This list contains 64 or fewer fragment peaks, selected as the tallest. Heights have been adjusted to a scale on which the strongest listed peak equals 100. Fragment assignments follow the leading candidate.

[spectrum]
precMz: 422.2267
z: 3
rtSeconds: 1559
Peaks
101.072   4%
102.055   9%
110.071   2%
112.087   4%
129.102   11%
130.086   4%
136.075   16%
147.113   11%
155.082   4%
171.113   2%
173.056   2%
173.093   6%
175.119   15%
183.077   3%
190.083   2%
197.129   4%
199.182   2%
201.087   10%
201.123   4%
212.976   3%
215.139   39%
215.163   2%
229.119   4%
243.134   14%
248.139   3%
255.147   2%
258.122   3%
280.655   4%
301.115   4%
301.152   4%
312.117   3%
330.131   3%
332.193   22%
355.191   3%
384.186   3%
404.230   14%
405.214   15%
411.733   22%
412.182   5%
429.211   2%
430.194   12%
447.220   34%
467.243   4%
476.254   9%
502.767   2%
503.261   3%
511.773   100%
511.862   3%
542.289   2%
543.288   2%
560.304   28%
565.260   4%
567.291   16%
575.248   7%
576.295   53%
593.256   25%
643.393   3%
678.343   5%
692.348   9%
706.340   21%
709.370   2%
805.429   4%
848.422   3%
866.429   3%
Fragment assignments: {"175.119": "y1", "709.370": "y5", "355.191": "y5++", "411.733": "y6++", "476.254": "y7++", "511.773": "y8++", "576.295": "y9++", "243.134": "b2", "692.348": "y5-NH3", "805.429": "y6-NH3", "502.767": "y8-H2O++", "503.261": "y8-NH3++", "567.291": "y9-H2O++", "215.139": "a2", "173.093": "internal EA-CO", "183.077": "internal EA-H2O", "201.087": "internal EA", "312.117": "internal EAE-H2O", "330.131": "internal EAE", "102.055": "imm. E", "112.087": "imm. R-NH3", "136.075": "imm. Y"}
Rank 1: LEAEINTYRR (secure)
Mods: none | Elemental formula: C54H89N17O18 | Precursor mass error: +0.9 ppm | Bond coverage: 6 of 9 | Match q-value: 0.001 | Protein's organism: Bos taurus | Measured neutral mass: 1263.658 Da

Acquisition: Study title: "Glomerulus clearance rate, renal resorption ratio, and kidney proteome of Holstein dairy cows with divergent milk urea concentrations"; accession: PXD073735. Sample organism: Bos taurus. Conditions of this sample: strain: German Holstein; material: kidney cortex and medulla; medium: total mixed ration, 15% crude protein. Digestion enzyme: trypsin. Instrument used: Q Exactive HF.